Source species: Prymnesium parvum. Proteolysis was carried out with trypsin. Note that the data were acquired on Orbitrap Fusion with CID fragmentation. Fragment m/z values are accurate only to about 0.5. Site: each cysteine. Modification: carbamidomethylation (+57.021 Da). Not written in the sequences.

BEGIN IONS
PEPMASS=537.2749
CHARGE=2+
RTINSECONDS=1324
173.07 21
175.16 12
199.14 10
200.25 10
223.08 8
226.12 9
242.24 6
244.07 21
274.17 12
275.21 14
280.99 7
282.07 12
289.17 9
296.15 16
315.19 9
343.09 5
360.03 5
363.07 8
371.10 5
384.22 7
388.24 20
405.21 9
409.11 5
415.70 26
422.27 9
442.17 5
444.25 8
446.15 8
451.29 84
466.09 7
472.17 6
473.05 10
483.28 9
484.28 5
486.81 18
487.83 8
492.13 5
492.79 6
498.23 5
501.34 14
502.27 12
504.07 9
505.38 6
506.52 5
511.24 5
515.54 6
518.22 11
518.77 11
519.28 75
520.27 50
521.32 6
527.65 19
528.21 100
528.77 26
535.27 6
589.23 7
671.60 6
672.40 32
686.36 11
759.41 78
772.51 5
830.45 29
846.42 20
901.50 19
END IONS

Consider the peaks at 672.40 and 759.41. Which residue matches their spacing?
Observed difference: 87.01. Matching residue: serine (S). Residue mass: 87.03.

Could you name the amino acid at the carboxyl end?
It is arginine (R).

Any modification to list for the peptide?
No.

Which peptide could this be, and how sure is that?
TAAASHFNVR - 0.99

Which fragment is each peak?
173.07 b2
175.16 y1
226.12 b3-H2O
244.07 b3
274.17 y2
315.19 b4
384.22 b5-H2O
388.24 y3
415.70 y7^2+
451.29 y8^2+
486.81 y9^2+
511.24 a6
528.21 parent-H2O^2+
535.27 y4
672.40 y5
686.36 b7
759.41 y6
830.45 y7
901.50 y8

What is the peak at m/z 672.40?
You are looking at y5 at m/z 672.40, which corresponds to the last 5 residues (HFNVR), charge 1+.